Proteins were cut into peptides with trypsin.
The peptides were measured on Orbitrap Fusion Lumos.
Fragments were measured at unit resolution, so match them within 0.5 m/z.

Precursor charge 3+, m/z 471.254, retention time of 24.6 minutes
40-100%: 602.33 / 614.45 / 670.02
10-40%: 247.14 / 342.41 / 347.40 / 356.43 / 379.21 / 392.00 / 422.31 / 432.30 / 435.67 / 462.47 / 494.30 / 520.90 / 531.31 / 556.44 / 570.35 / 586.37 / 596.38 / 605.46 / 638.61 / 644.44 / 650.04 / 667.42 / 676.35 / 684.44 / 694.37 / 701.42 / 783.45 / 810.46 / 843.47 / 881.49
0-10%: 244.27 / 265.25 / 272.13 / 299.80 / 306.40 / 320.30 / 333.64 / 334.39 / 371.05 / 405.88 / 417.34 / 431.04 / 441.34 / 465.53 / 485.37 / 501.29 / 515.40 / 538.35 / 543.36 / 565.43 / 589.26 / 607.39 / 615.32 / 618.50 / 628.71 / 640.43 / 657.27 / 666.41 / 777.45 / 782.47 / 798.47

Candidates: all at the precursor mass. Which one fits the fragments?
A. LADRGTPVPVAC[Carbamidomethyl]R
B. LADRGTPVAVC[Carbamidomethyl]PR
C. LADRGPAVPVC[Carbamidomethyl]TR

Best fit: B
b and y ion matches: 10 for A, 16 for B and 4 for C.

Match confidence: 99%
Peak assignments: 531.31 y4; 602.33 y5; 701.42 y6; 798.47 y7; 650.04 y12^2; 356.43 b7^2; 810.46 b8; 405.88 b8^2; 881.49 b9; 596.38 b6-H2O; 347.40 b7-H2O^2; 485.37 a5; 432.30 y3 or b9-H2O^2; 614.45 y11^2 or b6; 465.53 prec-H2O^3